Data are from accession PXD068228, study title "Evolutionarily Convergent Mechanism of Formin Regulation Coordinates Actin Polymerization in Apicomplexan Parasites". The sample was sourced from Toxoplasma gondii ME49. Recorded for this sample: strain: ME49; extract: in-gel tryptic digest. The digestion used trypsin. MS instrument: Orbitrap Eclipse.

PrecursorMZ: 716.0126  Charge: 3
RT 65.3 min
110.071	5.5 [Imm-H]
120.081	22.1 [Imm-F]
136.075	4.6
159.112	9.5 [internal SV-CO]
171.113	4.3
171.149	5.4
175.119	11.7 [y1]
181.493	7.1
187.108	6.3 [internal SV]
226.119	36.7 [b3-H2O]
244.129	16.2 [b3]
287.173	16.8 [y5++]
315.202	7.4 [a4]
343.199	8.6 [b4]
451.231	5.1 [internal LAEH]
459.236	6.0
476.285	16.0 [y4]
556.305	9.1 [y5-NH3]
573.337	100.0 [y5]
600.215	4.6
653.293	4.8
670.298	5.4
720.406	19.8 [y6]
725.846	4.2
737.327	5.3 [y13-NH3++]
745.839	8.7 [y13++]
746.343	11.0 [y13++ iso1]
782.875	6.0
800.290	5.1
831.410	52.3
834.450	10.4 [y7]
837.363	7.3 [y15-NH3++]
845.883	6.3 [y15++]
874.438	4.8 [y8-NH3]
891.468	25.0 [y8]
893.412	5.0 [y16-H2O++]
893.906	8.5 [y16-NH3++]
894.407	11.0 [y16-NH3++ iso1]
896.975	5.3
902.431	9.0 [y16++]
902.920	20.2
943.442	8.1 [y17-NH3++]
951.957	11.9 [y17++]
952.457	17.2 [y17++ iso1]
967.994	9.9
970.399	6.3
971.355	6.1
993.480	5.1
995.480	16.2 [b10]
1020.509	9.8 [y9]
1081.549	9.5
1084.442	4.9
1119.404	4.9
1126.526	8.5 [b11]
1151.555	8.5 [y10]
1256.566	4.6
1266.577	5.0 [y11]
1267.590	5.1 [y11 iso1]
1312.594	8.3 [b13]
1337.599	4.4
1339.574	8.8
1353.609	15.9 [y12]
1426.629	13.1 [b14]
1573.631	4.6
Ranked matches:
* GSVVLAEHSDMEGNFPTVTR [99%]
Calculated monoisotopic mass: 2145.0161 Da
Mass error: -0.0 ppm
Matched intensity: 72%
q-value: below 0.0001
Residues the ladder does not order: G1-V3, A6-E7, T17-T19